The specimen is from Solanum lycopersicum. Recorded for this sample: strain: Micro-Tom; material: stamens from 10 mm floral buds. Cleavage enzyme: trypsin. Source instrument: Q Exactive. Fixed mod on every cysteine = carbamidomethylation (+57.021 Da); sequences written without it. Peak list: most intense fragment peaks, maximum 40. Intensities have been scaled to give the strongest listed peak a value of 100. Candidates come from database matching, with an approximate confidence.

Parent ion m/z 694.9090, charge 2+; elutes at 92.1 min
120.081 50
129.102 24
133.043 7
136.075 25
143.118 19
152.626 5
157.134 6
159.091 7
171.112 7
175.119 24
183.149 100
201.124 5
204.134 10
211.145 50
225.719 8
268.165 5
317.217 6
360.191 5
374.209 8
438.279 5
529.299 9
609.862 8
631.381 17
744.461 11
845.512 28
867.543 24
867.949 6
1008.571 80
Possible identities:
#1 GIPIYTISQVLGK	0.99
PTMs: none
Molecular formula: C65H109N15O18
Calculated monoisotopic mass: 1387.8075 Da
Error: -2.9 ppm
Backbone bonds with an ion: 8 of 12
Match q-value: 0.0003
Species: Solanum lycopersicum
Observed mass: 1387.803 Da
Order not shown by the fragments: G1-I2, S8-V10, G12-K13
Fragment matches: y1-H2O+ (129.102), imm Y (136.075), a2+ (143.118), b2+ (171.112), y2+ (204.134), b3+ (268.165), y3+ (317.217), int. PIY (374.209), y11++ (609.862), y6+ (631.381), y7+ (744.461), y8+ (845.512), y9+ (1008.571)